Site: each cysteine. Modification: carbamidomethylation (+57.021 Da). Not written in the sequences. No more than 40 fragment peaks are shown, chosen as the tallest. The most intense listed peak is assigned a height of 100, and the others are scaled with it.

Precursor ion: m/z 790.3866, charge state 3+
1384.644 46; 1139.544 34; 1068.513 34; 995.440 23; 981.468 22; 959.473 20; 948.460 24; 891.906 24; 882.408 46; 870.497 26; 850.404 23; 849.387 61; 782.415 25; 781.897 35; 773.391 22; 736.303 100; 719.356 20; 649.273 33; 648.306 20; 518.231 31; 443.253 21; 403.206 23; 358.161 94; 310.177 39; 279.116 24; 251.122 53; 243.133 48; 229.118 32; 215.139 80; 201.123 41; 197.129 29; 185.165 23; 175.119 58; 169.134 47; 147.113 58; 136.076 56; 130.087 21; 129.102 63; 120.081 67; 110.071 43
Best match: LEDLVQESM(ox)EEKEELLQYK (about even, 60%)
What each peak is: y1-H2O+ (129.102), y1-NH3+ (130.087), imm(Y) (136.076), y1+ (147.113), a2+ (215.139), b2+ (243.133), y2+ (310.177), b3+ (358.161), y11-H2O++ (719.356), y14-NH3++ (891.906)

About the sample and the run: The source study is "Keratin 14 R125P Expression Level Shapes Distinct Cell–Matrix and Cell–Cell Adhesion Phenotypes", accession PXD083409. In terms of species, the sample is from Homo sapiens. Recorded for this sample: material: integrin adhesion complexes from keratinocytes; time: 72 h culture; extract: DTBP-crosslinked integrin adhesion complex isolation, in-gel trypsin digestion. Digestion enzyme: trypsin. The spectra were recorded on Q Exactive HF.